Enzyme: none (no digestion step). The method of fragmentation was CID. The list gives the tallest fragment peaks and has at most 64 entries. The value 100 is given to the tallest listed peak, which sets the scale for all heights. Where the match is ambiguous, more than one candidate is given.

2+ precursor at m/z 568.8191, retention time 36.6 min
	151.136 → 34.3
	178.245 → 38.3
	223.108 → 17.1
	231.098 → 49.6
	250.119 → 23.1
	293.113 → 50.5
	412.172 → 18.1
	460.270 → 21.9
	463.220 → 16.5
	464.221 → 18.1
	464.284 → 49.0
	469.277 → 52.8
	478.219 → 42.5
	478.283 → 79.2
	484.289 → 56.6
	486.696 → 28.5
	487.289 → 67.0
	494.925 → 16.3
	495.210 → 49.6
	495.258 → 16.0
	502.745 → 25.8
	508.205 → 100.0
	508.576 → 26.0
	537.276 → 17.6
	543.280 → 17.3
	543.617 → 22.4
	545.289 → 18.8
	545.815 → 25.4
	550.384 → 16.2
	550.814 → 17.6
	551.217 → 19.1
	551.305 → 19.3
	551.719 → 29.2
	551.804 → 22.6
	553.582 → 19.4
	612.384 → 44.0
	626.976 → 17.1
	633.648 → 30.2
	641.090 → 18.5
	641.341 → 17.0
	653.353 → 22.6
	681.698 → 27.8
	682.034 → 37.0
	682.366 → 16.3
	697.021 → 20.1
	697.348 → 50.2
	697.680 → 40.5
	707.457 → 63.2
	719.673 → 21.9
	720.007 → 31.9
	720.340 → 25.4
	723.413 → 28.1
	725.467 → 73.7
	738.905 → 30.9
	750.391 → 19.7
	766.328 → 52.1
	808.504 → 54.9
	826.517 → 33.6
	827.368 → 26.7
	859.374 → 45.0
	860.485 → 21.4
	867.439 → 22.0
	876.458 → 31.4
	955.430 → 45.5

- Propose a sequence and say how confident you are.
  IRVDKITEY
Estimated confidence: near certain, 99%

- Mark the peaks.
  293.113: y2-H2O, 412.172: y3, 469.277: b8-H2O 2+, 478.283: b8 2+, 484.289: b4, 612.384: b5, 653.353: y5, 707.457: b6-H2O, 725.467: b6, 808.504: b7-H2O, 826.517: b7, 867.439: y7

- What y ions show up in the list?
  y3, y5 and y7.

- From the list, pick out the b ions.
  b4, b5, b6, b7 and b8.

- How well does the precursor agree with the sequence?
  The theoretical value, m/z 568.8191, yields a relative error of -0.1 ppm.

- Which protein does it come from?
  AP-1 complex subunit beta-1 (AP1B1, Q10567), residues 113 to 121 (not unique: other genes encoding it, 1).